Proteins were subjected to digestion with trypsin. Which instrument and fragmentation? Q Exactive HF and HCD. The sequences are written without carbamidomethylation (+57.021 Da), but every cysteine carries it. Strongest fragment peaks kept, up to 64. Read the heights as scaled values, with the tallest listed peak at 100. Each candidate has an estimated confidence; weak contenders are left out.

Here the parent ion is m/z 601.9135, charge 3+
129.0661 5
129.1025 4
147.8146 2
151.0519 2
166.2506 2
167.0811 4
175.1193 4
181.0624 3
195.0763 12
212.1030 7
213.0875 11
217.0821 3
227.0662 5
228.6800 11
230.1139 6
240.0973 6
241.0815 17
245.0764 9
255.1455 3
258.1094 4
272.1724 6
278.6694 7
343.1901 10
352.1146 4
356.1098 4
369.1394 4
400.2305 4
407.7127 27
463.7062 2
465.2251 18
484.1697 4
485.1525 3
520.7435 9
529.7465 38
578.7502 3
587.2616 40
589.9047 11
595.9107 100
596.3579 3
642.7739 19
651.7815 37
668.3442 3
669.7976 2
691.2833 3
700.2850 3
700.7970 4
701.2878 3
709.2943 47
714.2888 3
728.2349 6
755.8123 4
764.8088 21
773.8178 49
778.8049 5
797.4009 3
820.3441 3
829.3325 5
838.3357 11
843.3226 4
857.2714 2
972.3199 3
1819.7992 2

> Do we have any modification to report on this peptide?
No reportable modification.

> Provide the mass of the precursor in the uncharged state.
It comes to 1802.719 Da, via (m/z − 1.00728) × 3.

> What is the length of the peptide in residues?
14 residues in total.

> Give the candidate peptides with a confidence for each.
  QEEDEDEDEERQPR, probability 0.99

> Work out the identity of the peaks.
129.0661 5 unassigned
129.1025 4 unassigned
147.8146 2 unassigned
151.0519 2 unassigned
166.2506 2 unassigned
167.0811 4 unassigned
175.1193 4 y1
181.0624 3 unassigned
195.0763 12 unassigned
212.1030 7 unassigned
213.0875 11 unassigned
217.0821 3 int ED-CO
227.0662 5 int ED-H2O
228.6800 11 unassigned
230.1139 6 a2
240.0973 6 b2-H2O
241.0815 17 b2-NH3
245.0764 9 int ED
255.1455 3 y2-NH3
258.1094 4 b2
272.1724 6 y2
278.6694 7 y4 2+
343.1901 10 y5 2+
352.1146 4 unassigned
356.1098 4 unassigned
369.1394 4 b3-H2O
400.2305 4 y3
407.7127 27 y6 2+
463.7062 2 unassigned
465.2251 18 y7 2+
484.1697 4 b4-H2O
485.1525 3 b4-NH3
520.7435 9 y8-H2O 2+
529.7465 38 y8 2+
578.7502 3 y9-NH3 2+
587.2616 40 y9 2+
589.9047 11 unassigned
595.9107 100 precursor-H2O 3+
596.3579 3 unassigned
642.7739 19 y10-H2O 2+
651.7815 37 y10 2+
668.3442 3 y5-NH3
669.7976 2 unassigned
691.2833 3 unassigned
700.2850 3 y11-H2O 2+
700.7970 4 unassigned
701.2878 3 unassigned
709.2943 47 y11 2+
714.2888 3 unassigned
728.2349 6 b6-H2O
755.8123 4 unassigned
764.8088 21 y12-H2O 2+
773.8178 49 y12 2+
778.8049 5 unassigned
797.4009 3 unassigned
820.3441 3 unassigned
829.3325 5 y13-H2O 2+
838.3357 11 y13 2+
843.3226 4 unassigned
857.2714 2 b7-H2O
972.3199 3 unassigned
1819.7992 2 unassigned

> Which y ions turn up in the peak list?
y1, y2, y3, y4, y5, y6, y7, y8, y9, y10, y11, y12 and y13.

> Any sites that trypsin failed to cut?
Yes, 1: after R11.

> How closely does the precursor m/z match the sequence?
By calculation the m/z is 601.9136, which means an error of -0.2 ppm.